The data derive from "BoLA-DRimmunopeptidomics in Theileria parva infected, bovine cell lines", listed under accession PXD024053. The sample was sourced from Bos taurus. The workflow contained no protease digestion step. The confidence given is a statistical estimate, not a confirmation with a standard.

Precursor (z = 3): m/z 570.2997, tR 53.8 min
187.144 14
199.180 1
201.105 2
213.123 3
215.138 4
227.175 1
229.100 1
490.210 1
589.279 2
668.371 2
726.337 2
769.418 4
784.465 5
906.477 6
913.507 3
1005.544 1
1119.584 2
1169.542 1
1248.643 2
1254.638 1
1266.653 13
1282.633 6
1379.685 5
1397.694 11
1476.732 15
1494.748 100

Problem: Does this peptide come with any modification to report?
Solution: No.

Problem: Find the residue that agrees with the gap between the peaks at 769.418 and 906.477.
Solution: The gap comes to 137.059. The residue that fits is histidine (H), residue mass 137.059.

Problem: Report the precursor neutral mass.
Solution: The m/z less the proton mass (1.00728), all multiplied by 3, is 1707.877 Da.

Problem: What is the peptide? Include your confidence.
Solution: TLPMFNVHTGERLPP
Confidence in the match: very strong, 99%

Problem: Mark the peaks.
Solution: y2 = 213.123; y6 = 668.371; y7 = 769.418; y8 = 906.477; y9 = 1005.544; y10 = 1119.584; y11 = 1266.653; y12 = 1397.694; y13 = 1494.748; b2 = 215.138; y11-H2O = 1248.643; y12-H2O = 1379.685; y13-H2O = 1476.732; a2 = 187.144; PM-CO internal = 201.105; PM internal = 229.100; PMFN internal = 490.210; PMFNV internal = 589.279; PMFNVH internal = 726.337

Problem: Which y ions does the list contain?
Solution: y2, y6, y7, y8, y9, y10, y11, y12 and y13.